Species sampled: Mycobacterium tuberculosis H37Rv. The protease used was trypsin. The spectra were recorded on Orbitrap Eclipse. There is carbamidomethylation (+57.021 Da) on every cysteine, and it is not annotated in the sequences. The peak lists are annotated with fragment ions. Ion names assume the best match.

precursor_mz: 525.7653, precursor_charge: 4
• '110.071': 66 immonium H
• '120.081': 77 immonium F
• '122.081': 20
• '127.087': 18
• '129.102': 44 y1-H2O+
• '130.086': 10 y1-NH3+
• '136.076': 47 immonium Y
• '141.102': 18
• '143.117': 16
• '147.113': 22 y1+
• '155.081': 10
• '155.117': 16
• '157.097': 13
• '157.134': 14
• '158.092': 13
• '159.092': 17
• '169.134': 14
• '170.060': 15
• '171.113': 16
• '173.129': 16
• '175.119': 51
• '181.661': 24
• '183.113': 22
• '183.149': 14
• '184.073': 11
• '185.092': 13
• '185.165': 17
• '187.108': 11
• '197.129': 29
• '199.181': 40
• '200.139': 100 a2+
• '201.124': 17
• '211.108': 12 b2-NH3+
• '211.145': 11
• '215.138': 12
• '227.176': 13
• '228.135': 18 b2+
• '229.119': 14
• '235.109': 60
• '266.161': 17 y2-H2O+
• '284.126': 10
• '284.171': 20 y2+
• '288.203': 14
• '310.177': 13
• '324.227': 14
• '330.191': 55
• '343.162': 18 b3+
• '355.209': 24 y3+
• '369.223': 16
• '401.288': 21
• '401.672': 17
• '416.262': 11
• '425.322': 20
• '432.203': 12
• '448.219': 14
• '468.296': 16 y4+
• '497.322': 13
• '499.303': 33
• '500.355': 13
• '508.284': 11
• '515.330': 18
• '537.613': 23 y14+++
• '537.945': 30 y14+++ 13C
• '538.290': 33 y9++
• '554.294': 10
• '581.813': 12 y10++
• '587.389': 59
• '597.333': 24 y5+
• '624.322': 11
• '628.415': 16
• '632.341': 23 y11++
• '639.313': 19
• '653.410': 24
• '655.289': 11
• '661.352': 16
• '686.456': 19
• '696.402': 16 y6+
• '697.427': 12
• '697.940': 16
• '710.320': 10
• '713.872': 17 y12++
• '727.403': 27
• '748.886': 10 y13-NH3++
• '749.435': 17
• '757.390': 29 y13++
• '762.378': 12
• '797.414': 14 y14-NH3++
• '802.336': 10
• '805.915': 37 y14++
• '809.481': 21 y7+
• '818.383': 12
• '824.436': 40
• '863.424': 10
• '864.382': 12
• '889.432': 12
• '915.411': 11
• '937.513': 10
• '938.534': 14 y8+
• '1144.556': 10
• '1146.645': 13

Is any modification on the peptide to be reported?
No.

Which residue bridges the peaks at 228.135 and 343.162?
The separation is 115.027, consistent with aspartate (D) at residue mass 115.027.

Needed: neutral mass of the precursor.
That works out to 2099.032 Da: (m/z − 1.00728) × 4.

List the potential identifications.
NIDFPSYTSHELVEIAHK (very high, 99%)

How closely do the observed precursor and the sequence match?
Since the calculated m/z is 525.7654, the error works out to -0.1 ppm.

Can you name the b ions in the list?
b2 and b3.